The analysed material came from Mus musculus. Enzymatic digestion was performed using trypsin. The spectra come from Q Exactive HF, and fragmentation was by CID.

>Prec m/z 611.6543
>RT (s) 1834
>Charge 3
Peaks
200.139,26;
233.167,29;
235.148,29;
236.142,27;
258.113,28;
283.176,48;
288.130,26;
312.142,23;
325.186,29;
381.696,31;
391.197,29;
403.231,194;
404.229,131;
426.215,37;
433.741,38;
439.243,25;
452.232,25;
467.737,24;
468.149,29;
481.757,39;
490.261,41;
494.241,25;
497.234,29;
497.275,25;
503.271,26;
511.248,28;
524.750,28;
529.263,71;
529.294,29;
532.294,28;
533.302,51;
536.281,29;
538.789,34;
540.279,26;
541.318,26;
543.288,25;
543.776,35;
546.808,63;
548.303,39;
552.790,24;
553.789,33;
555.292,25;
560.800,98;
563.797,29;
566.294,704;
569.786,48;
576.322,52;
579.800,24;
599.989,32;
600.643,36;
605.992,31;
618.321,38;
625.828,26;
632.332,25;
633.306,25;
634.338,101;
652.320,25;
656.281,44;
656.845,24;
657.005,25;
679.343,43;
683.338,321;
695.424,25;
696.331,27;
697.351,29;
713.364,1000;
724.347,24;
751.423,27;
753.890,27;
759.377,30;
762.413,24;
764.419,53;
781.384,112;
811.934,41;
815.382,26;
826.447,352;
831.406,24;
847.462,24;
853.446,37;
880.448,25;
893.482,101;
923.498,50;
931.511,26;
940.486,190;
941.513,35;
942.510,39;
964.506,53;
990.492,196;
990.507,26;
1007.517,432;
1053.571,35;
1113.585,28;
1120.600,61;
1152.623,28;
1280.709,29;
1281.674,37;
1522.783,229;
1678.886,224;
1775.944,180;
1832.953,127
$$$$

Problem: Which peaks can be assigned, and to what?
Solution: [(403.231, "y3"), (566.294, "y4"), (713.364, "y5"), (826.447, "y6"), (940.486, "y7"), (1053.571, "y8"), (1522.783, "y12"), (1678.886, "y14"), (1775.944, "y15"), (683.338, "b7"), (893.482, "b9"), (1007.517, "b10"), (1120.600, "b11"), (560.800, "b11^2"), (634.338, "b12^2"), (696.331, "y5-NH3"), (536.281, "b6-H2O"), (381.696, "b8-H2O^2"), (990.492, "b10-NH3"), (625.828, "b12-NH3^2"), (1832.953, "p"), (325.186, "internal PLN"), (497.275, "internal PGVDK")]

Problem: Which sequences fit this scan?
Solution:
#1 GPGVDKEPLNLFYVER, probability 99%